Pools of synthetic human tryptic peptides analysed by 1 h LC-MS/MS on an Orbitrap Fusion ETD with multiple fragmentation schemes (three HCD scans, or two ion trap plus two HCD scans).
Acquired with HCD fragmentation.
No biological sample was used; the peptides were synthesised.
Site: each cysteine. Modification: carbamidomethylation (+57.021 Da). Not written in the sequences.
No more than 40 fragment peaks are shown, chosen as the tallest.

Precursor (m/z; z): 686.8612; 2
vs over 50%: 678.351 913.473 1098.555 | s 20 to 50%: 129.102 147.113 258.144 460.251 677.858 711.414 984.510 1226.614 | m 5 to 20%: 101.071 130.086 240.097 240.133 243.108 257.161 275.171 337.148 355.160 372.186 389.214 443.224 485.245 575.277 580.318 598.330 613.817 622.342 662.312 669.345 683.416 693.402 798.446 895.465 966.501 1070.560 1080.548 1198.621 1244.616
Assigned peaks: 101.071 imm Q; 129.102 y(1)-H2O; 130.086 y(1)-NH3; 147.113 y(1); 240.097 b(2)-H2O; 243.108 internal NQ; 257.161 y(2)-H2O; 258.144 y(2)-NH3; 275.171 y(2); 372.186 y(3)-NH3; 389.214 y(3); 443.224 y(4)-NH3; 460.251 y(4); 485.245 b(4); 575.277 y(5); 580.318 b(5)-H2O; 598.330 b(5); 622.342 y(11)++; 662.312 y(6); 677.858 parent-H2O++; 678.351 parent-NH3++; 683.416 a(6); 693.402 b(6)-H2O; 711.414 b(6); 798.446 b(7); 895.465 b(8)-H2O; 913.473 b(8); 966.501 b(9)-H2O; 984.510 b(9); 1070.560 a(10); 1080.548 b(10)-H2O; 1098.555 b(10); 1198.621 a(11); 1226.614 b(11)
Putative peptide: EQARLISDANQK
Match probability: 99%
Modified residues: none; Formula: C56H97N19O21; Calculated mass: 1371.7106 Da; Explained intensity: 92%; Cleavages seen: 9 of 11; Residues the ladder does not order: Q2-R4